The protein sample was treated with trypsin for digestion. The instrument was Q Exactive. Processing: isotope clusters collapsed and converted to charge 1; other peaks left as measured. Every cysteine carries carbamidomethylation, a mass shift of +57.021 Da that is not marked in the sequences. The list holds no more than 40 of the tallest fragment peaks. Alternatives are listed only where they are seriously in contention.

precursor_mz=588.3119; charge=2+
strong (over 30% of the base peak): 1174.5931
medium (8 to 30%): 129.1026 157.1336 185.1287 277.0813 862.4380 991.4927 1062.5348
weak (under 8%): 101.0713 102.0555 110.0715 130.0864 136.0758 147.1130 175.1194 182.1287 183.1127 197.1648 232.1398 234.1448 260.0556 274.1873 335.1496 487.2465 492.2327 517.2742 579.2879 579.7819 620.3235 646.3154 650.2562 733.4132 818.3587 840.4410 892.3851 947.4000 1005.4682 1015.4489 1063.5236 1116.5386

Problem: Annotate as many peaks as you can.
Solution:
147.1130	y1 +K
234.1448	y2 +S
492.2327	y4 +EE
620.3235	y5 +K
733.4132	y6 +L
862.4380	y7 +E
991.4927	y8 +E
1062.5348	y9 +A
185.1287	b2 +LA
129.1026	y1-H2O
130.0864	y1-NH3
487.2465	y8-H2O++
157.1336	a2
102.0555	imm(E)

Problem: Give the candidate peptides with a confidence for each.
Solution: LAEELKEESK, very strong

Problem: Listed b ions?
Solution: b2.

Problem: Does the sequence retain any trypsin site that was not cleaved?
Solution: 1, located after K6.

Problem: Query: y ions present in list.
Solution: y1, y2, y4, y5, y6, y7, y8 and y9.